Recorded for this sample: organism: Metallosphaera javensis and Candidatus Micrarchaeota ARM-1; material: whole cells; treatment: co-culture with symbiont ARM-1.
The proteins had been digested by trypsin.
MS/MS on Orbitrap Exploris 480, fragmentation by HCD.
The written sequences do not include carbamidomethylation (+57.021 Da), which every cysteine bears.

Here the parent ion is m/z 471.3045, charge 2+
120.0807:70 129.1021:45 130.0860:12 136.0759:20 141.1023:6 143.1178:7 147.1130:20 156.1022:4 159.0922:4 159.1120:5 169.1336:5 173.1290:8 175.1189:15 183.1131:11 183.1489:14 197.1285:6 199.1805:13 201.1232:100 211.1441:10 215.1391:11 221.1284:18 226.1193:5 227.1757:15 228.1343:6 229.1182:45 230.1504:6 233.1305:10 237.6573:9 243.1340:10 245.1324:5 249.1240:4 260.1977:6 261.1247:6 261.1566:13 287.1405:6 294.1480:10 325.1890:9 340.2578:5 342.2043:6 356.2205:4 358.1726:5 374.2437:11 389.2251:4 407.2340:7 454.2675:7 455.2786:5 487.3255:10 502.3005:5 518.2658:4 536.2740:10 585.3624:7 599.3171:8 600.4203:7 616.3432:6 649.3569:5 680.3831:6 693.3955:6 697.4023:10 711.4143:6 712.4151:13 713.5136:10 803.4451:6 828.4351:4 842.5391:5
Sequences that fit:
#1 VELIILNK (50%)
#2 VELIIINK (50%)
Mass alone cannot separate the I and L versions.
Measured neutral mass: 940.594 Da
Fragment matches for the first candidate:
y(1)-18	129.1021
y(1)-17	130.0860
y(1)	147.1130
a(2)	201.1232
b(2)	229.1182
y(2)	261.1566
internal LII	340.2578
b(3)	342.2043
internal ELI	356.2205
y(3)	374.2437
y(4)	487.3255
y(7)	842.5391